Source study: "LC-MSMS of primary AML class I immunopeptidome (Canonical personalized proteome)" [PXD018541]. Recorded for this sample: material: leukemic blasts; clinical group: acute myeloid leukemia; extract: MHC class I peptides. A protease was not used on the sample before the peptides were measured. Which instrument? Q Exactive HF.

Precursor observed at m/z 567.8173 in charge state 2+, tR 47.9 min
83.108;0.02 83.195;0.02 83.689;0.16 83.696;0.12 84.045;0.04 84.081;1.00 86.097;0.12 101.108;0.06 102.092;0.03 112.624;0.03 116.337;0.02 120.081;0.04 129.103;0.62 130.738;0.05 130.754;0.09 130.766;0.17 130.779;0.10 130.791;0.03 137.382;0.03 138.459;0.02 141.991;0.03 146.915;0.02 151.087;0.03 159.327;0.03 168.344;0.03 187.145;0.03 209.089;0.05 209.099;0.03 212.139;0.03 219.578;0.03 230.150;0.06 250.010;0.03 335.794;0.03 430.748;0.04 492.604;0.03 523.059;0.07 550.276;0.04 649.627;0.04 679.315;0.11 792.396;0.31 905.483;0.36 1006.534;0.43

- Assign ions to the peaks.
  550.276 -> y4; 679.315 -> y5; 792.396 -> y6; 905.483 -> y7; 1006.534 -> y8; 230.150 -> b2; 212.139 -> b2-H2O; 101.108 -> a1; 84.045 -> E-H2O immonium; 84.081 -> K-NH3 immonium; 86.097 -> L/I immonium; 120.081 -> F immonium

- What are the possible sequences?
  - KTILERNNF 99%